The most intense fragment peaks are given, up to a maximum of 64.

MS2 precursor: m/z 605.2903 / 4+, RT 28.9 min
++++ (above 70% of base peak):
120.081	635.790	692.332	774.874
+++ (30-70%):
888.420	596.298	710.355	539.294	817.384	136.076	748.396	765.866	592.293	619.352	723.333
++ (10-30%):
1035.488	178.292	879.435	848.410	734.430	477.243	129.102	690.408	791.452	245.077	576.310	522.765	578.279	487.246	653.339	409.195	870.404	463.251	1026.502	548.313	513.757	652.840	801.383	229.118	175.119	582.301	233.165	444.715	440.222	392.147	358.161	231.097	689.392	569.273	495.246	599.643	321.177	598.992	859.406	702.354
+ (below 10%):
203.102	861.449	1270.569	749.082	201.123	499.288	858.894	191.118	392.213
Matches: unassigned

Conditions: The sample was obtained from Mus musculus. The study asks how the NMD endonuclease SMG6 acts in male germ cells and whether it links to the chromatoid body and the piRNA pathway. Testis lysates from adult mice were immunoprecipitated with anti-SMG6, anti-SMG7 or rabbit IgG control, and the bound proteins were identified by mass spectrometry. Sample conditions: material: chromatoid body from testis; genotype: Smg6 germ-cell conditional knockout (Ngn3-Cre); extract: DDX4 immunoprecipitation (chromatoid body isolation). Peptides were generated by digestion with trypsin. Spectra from LTQ Orbitrap Elite, fragmentation method HCD.